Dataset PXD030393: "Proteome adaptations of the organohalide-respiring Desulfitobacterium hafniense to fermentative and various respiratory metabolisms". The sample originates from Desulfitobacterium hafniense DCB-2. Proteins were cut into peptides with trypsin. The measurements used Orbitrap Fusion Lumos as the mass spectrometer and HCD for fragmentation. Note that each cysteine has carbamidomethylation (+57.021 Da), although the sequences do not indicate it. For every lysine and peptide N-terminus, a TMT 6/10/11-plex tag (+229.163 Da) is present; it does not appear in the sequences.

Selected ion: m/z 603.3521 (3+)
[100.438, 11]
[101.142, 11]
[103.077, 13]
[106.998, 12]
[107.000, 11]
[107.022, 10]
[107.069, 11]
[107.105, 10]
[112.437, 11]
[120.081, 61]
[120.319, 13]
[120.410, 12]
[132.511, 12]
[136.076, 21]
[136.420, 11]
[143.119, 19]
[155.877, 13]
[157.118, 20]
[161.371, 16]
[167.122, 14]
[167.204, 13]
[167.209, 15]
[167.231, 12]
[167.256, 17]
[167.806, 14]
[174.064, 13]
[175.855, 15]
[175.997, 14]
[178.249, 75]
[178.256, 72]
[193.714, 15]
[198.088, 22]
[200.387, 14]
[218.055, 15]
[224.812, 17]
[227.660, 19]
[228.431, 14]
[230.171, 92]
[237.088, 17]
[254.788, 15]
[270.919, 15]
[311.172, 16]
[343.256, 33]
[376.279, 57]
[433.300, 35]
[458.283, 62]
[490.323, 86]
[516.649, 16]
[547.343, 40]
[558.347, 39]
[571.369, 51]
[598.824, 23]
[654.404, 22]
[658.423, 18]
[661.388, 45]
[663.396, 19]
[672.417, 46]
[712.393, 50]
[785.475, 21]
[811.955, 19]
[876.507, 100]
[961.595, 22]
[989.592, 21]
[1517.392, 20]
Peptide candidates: {"IDITFGLGTGGGGGK": "99%"}
Monoisotopic mass: 1807.0245 Da
Precursor mass error: +5.5 ppm
Backbone bonds with an ion: 11 of 14
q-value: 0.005
Protein: Sporulation protein YtfJ (Dhaf_0908, B8FY84)
Residues whose order the peaks leave open: F5-G6, G8-T9
Peak labels:
[100.438, 11] = ?
[101.142, 11] = ?
[103.077, 13] = ?
[106.998, 12] = ?
[107.000, 11] = ?
[107.022, 10] = ?
[107.069, 11] = ?
[107.105, 10] = ?
[112.437, 11] = ?
[120.081, 61] = immonium F
[120.319, 13] = ?
[120.410, 12] = ?
[132.511, 12] = ?
[136.076, 21] = ?
[136.420, 11] = ?
[143.119, 19] = ?
[155.877, 13] = ?
[157.118, 20] = ?
[161.371, 16] = ?
[167.122, 14] = ?
[167.204, 13] = ?
[167.209, 15] = ?
[167.231, 12] = ?
[167.256, 17] = ?
[167.806, 14] = ?
[174.064, 13] = ?
[175.855, 15] = ?
[175.997, 14] = ?
[178.249, 75] = ?
[178.256, 72] = ?
[193.714, 15] = ?
[198.088, 22] = ?
[200.387, 14] = ?
[218.055, 15] = ?
[224.812, 17] = ?
[227.660, 19] = ?
[228.431, 14] = ?
[230.171, 92] = intact tag
[237.088, 17] = ?
[254.788, 15] = ?
[270.919, 15] = ?
[311.172, 16] = ?
[343.256, 33] = b1
[376.279, 57] = y1
[433.300, 35] = y2
[458.283, 62] = b2
[490.323, 86] = y3
[516.649, 16] = ?
[547.343, 40] = y4
[558.347, 39] = ?
[571.369, 51] = b3
[598.824, 23] = ?
[654.404, 22] = b4-H2O
[658.423, 18] = ?
[661.388, 45] = y6
[663.396, 19] = ?
[672.417, 46] = b4
[712.393, 50] = ?
[785.475, 21] = ?
[811.955, 19] = ?
[876.507, 100] = b6
[961.595, 22] = a7
[989.592, 21] = b7
[1517.392, 20] = ?